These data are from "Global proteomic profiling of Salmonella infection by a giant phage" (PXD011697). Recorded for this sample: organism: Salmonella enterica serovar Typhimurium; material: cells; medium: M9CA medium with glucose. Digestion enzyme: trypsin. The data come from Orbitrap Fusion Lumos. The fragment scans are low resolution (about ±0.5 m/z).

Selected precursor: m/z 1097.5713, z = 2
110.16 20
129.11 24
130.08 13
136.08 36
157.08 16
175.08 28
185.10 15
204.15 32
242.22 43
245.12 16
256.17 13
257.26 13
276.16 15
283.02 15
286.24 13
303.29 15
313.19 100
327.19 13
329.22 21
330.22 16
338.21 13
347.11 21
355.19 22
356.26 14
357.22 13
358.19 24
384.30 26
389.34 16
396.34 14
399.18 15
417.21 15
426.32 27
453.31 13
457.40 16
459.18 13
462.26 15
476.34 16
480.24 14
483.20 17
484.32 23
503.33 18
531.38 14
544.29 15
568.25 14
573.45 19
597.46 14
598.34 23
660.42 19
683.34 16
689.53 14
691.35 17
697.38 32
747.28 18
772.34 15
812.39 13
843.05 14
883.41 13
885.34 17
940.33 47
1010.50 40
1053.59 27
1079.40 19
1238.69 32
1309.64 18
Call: IQALAGW(diox)IAGQIGADVNHATR
Assignment confidence: 0.85
Not ruled out: something else (prob. 0.15)
Molecular formula: C95H152N30O30
Mass error: -0.5 ppm
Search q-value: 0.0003
Observed mass: 2193.128 Da
Stretches of unproven order: I1-Q2, A5-W7, G10-Q11
Explained peaks:
110.16 Imm-H
157.08 y1-H2O
175.08 y1
242.22 b2
276.16 y2
313.19 b3
329.22 y3-H2O
347.11 y3
426.32 b4
480.24 b5-NH3
484.32 y4
598.34 y5
697.38 y6
772.34 b7
812.39 y7
883.41 y8
940.33 y9
1010.50 b20++
1053.59 y10
1238.69 y12
1309.64 y13